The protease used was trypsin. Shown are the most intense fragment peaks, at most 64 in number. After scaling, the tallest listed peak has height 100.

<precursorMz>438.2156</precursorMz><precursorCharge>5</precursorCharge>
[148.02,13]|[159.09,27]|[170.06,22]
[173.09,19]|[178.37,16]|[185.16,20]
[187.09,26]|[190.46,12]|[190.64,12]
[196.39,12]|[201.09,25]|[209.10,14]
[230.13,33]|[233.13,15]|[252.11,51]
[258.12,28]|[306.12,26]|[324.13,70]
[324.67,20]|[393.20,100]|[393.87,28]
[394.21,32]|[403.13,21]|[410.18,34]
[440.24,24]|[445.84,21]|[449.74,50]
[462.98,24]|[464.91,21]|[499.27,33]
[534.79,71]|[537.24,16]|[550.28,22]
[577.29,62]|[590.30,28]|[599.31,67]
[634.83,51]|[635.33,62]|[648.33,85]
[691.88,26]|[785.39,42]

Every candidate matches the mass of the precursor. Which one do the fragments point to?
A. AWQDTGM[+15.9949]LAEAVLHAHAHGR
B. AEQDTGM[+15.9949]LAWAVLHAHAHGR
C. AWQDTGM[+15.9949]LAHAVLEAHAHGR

AWQDTGM[+15.9949]LAEAVLHAHAHGR, labeled A.

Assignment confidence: 0.99
Labelled peaks:
440.24 y4
577.29 y5 +H
648.33 y6 +A
324.67 y6++
785.39 y7 +H
393.20 y7++
449.74 y8++ +L
499.27 y9++ +V
534.79 y10++ +A
599.31 y11++ +E
634.83 y12++ +A
258.12 b2 +AW
590.30 y11-H2O++
230.13 a2
173.09 int(AE-CO)
201.09 int(AE)
209.10 int(HA)
159.09 imm W
635.33 y12++ isotope